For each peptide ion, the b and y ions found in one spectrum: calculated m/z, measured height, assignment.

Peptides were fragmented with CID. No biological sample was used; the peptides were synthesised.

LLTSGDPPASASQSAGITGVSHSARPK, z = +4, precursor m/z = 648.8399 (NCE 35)
[227.18,9] (b2)
[328.22,4] (b3)
[391.72,3] (y7 2+)
[415.26,1] (b4)
[427.57,3] (y13 3+)
[456.58,3] (y14 3+)
[471.30,1] (y4)
[472.28,3] (b5)
[499.27,5] (y15 3+)
[520.29,8] (y10 2+)
[528.28,16] (y16 3+)
[551.96,8] (y17 3+)
[558.34,3] (y5)
[576.83,8] (y11 2+)
[580.97,11] (y18 3+)
[587.30,25] (b6)
[604.65,6] (y19 3+)
[605.34,53] (y12 2+)
[637.00,14] (y20 3+)
[640.86,29] (y13 2+)
[669.35,62] (y21 3+)
[684.36,81] (b7)
[726.70,13] (y23 3+)
[748.40,42] (y15 2+)
[755.71,18] (y24 3+)
[781.41,1] (b8)
[782.43,4] (y7)
[783.73,38] (b25 3+)
[789.39,100] (y25 3+)
[791.92,63] (y16 2+)
[827.44,16] (y17 2+)
[852.45,10] (b9)
[870.95,23] (y18 2+)
[906.47,10] (y19 2+)
[939.48,4] (b10)
[955.00,6] (y20 2+)
[1003.52,9] (y21 2+)
[1010.52,5] (b11)
[1089.55,1] (y23 2+)
[1097.55,1] (b12)

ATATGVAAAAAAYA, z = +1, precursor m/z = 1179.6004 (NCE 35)
[643.34,3] (b8)
[714.38,5] (b9)
[785.42,13] (b10)
[856.45,22] (b11)
[927.49,47] (b12)
[1090.55,100] (b13)

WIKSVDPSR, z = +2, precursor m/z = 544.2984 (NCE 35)
[175.12,3] (y1)
[262.15,1] (y2)
[300.17,8] (b2)
[359.20,100] (y3)
[394.72,39] (y7 2+)
[413.73,2] (b7 2+)
[428.27,3] (b3)
[451.26,3] (y8 2+)
[457.24,3] (b8 2+)
[474.23,7] (y4)
[515.30,7] (b4)
[573.30,9] (y5)
[614.37,3] (b5)
[660.33,43] (y6)
[729.39,70] (b6)
[788.43,39] (y7)
[901.51,2] (y8)

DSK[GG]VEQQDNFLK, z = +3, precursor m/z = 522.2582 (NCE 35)
[203.07,14] (b2)
[204.14,1] (y3 2+)
[260.20,8] (y2)
[261.16,5] (y4 2+)
[337.16,9] (b5 2+)
[382.70,27] (y6 2+)
[401.19,22] (b6 2+)
[407.27,8] (y3)
[445.20,34] (b3)
[446.73,42] (y7 2+)
[465.22,28] (b7 2+)
[511.25,67] (y8 2+)
[544.27,32] (b4)
[560.79,63] (y9 2+)
[579.75,4] (b9 2+)
[636.34,61] (y5)
[653.29,17] (b10 2+)
[673.32,56] (b5)
[681.85,100] (y10 2+)
[709.83,23] (b11 2+)
[725.37,5] (y11 2+)
[764.39,54] (y6)
[801.37,10] (b6)
[892.45,10] (y7)
[1021.49,1] (y8)

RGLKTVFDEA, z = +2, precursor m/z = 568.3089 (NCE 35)
[219.10,7] (y2)
[278.68,2] (b5 2+)
[327.21,9] (b3)
[328.22,4] (b6 2+)
[334.12,7] (y3)
[401.75,16] (b7 2+)
[405.21,2] (y7 2+)
[455.31,27] (b4)
[459.26,100] (b8 2+)
[461.75,3] (y8 2+)
[481.19,18] (y4)
[490.26,18] (y9 2+)
[523.79,36] (b9 2+)
[556.36,11] (b5)
[580.26,1] (y5)
[655.42,43] (b6)
[681.31,5] (y6)
[802.49,49] (b7)
[809.40,3] (y7)
[917.52,28] (b8)
[922.49,2] (y8)
[979.51,8] (y9)

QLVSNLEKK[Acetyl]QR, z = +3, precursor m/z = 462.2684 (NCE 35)
[301.19,10] (y4 2+)
[303.18,3] (y2)
[365.71,3] (y5 2+)
[422.26,6] (y6 2+)
[456.76,100] (b8 2+)
[479.28,8] (y7 2+)
[522.79,53] (y8 2+)
[572.33,30] (y9 2+)
[601.38,4] (y4)
[628.87,1] (y10 2+)
[730.42,1] (y5)

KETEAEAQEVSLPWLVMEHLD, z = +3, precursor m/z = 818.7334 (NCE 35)
[247.13,2] (y2)
[380.18,1] (b7 2+)
[384.19,5] (y3)
[428.72,3] (y7 2+)
[488.24,1] (b4)
[508.73,5] (b9 2+)
[513.23,8] (y4)
[558.26,11] (b10 2+)
[559.27,5] (b5)
[570.28,36] (y9 2+)
[601.78,14] (b11 2+)
[626.82,8] (y10 2+)
[644.27,42] (y5)
[658.32,40] (b12 2+)
[670.34,5] (y11 2+)
[688.31,6] (b6)
[706.85,4] (b13 2+)
[719.87,2] (y12 2+)
[743.34,21] (y6)
[759.35,7] (b7)
[784.39,3] (y13 2+)
[799.89,11] (b14 2+)
[848.42,4] (y14 2+)
[856.42,29] (y7)
[883.94,3] (y15 2+)
[887.41,5] (b8)
[905.96,50] (b16 2+)
[948.46,2] (y16 2+)
[971.48,19] (b17 2+)
[983.98,1] (y17 2+)
[1016.45,6] (b9)
[1036.01,20] (b18 2+)
[1042.50,5] (y8)
[1099.03,1] (y19 2+)
[1104.54,55] (b19 2+)
[1115.52,5] (b10)
[1139.56,100] (y9)
[1161.08,6] (b20 2+)
[1163.55,2] (y20 2+)
[1202.55,4] (b11)
[1252.64,5] (y10)
[1315.64,21] (b12)
[1339.67,8] (y11)

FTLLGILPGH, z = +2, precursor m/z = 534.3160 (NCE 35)
[156.08,3] (y1)
[213.10,3] (y2)
[249.12,7] (b2)
[310.15,45] (y3)
[362.21,13] (b3)
[410.26,10] (y8 2+)
[423.24,68] (y4)
[475.29,46] (b4)
[593.34,100] (y6)
[645.40,40] (b6)
[706.42,31] (y7)
[758.48,24] (b7)
[819.51,23] (y8)
[920.56,1] (y9)

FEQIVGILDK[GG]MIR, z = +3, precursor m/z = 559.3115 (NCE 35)
[175.12,7] (y1)
[277.12,40] (b2)
[288.20,9] (y2)
[331.19,12] (y4 2+)
[388.71,18] (y5 2+)
[405.18,19] (b3)
[419.24,18] (y3)
[445.25,43] (y6 2+)
[501.79,17] (y7 2+)
[518.26,23] (b4)
[530.30,78] (y8 2+)
[579.84,52] (y9 2+)
[617.33,17] (b5)
[629.35,1] (b10 2+)
[636.38,63] (y10 2+)
[661.38,13] (y4)
[674.35,12] (b6)
[694.87,7] (b11 2+)
[700.41,100] (y11 2+)
[751.41,1] (b12 2+)
[764.93,13] (y12 2+)
[776.41,29] (y5)
[787.43,19] (b7)
[889.49,18] (y6)
[900.52,6] (b8)
[1059.60,5] (y8)
[1158.67,4] (y9)

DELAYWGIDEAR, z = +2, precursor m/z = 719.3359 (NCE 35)
[245.08,12] (b2)
[246.16,4] (y2)
[330.67,2] (y6 2+)
[358.16,24] (b3)
[375.20,5] (y3)
[429.20,29] (b4)
[490.23,30] (y4)
[505.24,2] (y8 2+)
[592.26,37] (b5)
[597.30,20] (y10 2+)
[603.31,14] (y5)
[660.33,90] (y6)
[661.82,16] (y11 2+)
[778.34,51] (b6)
[835.36,9] (b7)
[846.41,100] (y7)
[948.45,22] (b8)
[1009.47,85] (y8)
[1063.47,5] (b9)
[1080.51,34] (y9)
[1192.52,6] (b10)
[1193.59,9] (y10)
[1263.55,6] (b11)

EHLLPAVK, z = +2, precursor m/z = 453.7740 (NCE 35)
[147.11,5] (y1)
[246.18,3] (y2)
[267.11,33] (b2)
[317.22,2] (y3)
[380.19,20] (b3)
[380.72,4] (b7 2+)
[389.25,27] (y7 2+)
[414.27,85] (y4)
[493.28,8] (b4)
[527.36,52] (y5)
[640.44,100] (y6)
[661.37,1] (b6)
[760.44,10] (b7)

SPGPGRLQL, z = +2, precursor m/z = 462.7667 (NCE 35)
[185.09,10] (b2)
[242.11,13] (b3)
[260.16,2] (y2)
[342.21,14] (y6 2+)
[370.72,100] (y7 2+)
[373.24,2] (y3)
[397.22,32] (b8 2+)
[419.25,42] (y8 2+)
[552.29,4] (b6)
[586.37,6] (y5)
[665.37,5] (b7)
[683.42,18] (y6)
[740.44,31] (y7)
[793.43,2] (b8)
[837.49,2] (y8)

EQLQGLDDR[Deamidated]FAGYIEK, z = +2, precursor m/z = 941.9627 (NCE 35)
[276.16,6] (y2)
[371.19,7] (b3)
[389.24,50] (y3)
[492.76,1] (y8 2+)
[499.25,6] (b4)
[552.30,23] (y4)
[556.27,3] (b5)
[609.32,87] (y5)
[669.36,14] (b6)
[680.36,77] (y6)
[692.84,1] (y12 2+)
[747.85,18] (b13 2+)
[756.87,24] (y13 2+)
[784.38,8] (b7)
[813.41,75] (y14 2+)
[827.43,63] (y7)
[868.91,3] (b15 2+)
[877.44,2] (y15 2+)
[899.41,10] (b8)
[984.51,19] (y8)
[1056.50,11] (b9)
[1099.54,33] (y9)
[1203.56,12] (b10)
[1214.57,100] (y10)
[1274.60,16] (b11)
[1327.65,18] (y11)
[1331.62,5] (b12)
[1384.67,94] (y12)
[1494.69,16] (b13)
[1512.73,13] (y13)
[1607.77,9] (b14)
[1625.82,6] (y14)
[1736.81,7] (b15)